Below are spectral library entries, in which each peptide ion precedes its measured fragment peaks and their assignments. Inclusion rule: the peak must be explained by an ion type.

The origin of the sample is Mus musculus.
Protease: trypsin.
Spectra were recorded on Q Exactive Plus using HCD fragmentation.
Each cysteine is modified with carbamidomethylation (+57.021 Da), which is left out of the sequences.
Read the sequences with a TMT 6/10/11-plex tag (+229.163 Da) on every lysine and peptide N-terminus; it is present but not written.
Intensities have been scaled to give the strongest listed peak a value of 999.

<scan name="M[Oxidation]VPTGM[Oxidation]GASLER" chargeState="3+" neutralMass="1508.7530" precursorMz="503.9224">
<mzs>112.087 158.092 175.118 216.097 230.169 287.134 304.161 377.204 412.274 417.245 448.278 476.273 575.313 632.334 667.395 715.371 731.393 772.392</mzs>
<intensities>59 148 600 65 999 85 92 547 373 116 165 764 139 565 124 97 185 166</intensities>
<ion>"imm R-NH3" "y1-NH3" "y1" "internal GAS" "whole tag" "y2-NH3" "y2" "b1" "b2-CH4SO" "y3" "a2" "b2" "y5" "y6" "b5-CH4SO" "y7-CH4SO" "b5" "y8-CH4SO"</ion>
</scan>
Certainty: 99%